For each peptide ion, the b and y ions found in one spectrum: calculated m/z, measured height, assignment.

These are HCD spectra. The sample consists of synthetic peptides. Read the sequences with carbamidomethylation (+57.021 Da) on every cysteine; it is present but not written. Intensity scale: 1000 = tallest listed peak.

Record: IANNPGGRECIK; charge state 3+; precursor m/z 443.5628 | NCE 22
185.1284(120) [b2]
458.7371(120) [y8²⁺]
515.7585(80) [y9²⁺]
572.7800(910) [y10²⁺]
608.2986(1000) [y11²⁺]
916.4669(20) [y8]

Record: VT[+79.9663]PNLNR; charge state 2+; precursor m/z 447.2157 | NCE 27
175.1190(30) [y1]
281.0897(240) [b2]
289.1619(50) [y2]
307.1745(400) [y5²⁺]
402.2459(70) [y3]
516.2889(220) [y4]
613.3416(1000) [y5]
794.3557(20) [y6]

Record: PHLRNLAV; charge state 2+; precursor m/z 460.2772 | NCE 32
118.0863(160) [y1]
189.1234(110) [y2]
235.1190(670) [b2]
252.6557(40) [b4²⁺]
309.6772(170) [b5²⁺]
348.2030(50) [b3]
366.2192(560) [b6²⁺]
401.7378(420) [b7²⁺]
411.7509(880) [y7²⁺]
504.3041(40) [b4]
572.3515(280) [y5]
618.3470(150) [b5]
685.4355(1000) [y6]
731.4311(170) [b6]
802.4683(180) [b7]
822.4944(570) [y7]